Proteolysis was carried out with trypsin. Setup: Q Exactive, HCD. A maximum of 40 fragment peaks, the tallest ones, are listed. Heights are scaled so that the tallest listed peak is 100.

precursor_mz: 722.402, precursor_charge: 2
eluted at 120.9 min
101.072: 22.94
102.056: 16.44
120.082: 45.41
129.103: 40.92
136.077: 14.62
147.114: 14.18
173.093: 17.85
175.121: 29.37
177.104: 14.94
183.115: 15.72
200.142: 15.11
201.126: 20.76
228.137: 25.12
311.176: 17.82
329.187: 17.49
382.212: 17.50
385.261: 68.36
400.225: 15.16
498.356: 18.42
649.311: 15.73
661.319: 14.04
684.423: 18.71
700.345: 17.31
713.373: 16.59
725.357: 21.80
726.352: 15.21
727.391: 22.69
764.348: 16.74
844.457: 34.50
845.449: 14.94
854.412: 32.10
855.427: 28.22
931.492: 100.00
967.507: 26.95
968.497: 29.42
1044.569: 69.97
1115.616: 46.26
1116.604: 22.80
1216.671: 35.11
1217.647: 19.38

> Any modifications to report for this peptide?
Yes. The peptide carries the following: carbamidomethylation on C8.

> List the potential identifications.
AGVTALSC[Carbamidomethyl]WLPLR
Confidence: 99%

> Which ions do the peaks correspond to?
a2 = 101.072; internal-TA = 173.093; y1 = 175.121; internal-VT-H2O = 183.115; a3 = 200.142; internal-VT = 201.126; b3 = 228.137; b4-H2O = 311.176; b4 = 329.187; b5-H2O = 382.212; y3 = 385.261; b5 = 400.225; y5 = 684.423; y6 = 844.457; y7 = 931.492; y8 = 1044.569; y9 = 1115.616; y10 = 1216.671

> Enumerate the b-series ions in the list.
b3, b4 and b5.

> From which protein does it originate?
Acyl-protein thioesterase 1 (LYPLA1, O75608), residues 137 to 149.

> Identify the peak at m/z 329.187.
The ion at m/z 329.187 is b4, corresponding to the first 4 residues (AGVT), charge 1+.